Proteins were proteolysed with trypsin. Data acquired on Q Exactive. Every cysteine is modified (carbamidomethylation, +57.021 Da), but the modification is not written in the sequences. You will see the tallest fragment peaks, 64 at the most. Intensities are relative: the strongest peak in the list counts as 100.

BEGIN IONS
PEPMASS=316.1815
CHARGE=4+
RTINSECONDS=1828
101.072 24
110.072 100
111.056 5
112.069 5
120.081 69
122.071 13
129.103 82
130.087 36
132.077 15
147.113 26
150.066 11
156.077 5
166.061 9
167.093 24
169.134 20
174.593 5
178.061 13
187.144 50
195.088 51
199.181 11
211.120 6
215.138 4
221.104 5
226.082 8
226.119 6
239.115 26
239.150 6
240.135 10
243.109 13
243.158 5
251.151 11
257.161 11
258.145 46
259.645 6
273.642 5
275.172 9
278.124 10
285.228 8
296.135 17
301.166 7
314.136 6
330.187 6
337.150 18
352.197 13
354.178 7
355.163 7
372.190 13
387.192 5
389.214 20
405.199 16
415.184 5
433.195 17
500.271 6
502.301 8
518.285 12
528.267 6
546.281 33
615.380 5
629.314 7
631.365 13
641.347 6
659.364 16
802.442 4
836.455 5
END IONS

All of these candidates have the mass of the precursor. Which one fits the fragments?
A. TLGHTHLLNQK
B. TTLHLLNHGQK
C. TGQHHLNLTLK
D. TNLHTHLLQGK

Answer A: TLGHTHLLNQK. Count of matched b and y ions: 6 for A, 2 for B, 1 for C and 1 for D.

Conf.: 99%
Explained peaks: imm(Q) = 101.072 | imm(H) = 110.072 | y1-H2O+ = 129.103 | y1-NH3+ = 130.087 | y1+ = 147.113 | a2+ = 187.144 | b2+ = 215.138 | y2-H2O+ = 257.161 | y2-NH3+ = 258.145 | y2+ = 275.172 | internal GHT-H2O = 278.124 | internal GHT = 296.135 | internal THL = 352.197 | y3-NH3+ = 372.190 | y3+ = 389.214 | internal GHTH = 433.195 | y4+ = 502.301 | y5+ = 615.380 | b6-H2O+ = 629.314 | y7-NH3+ = 836.455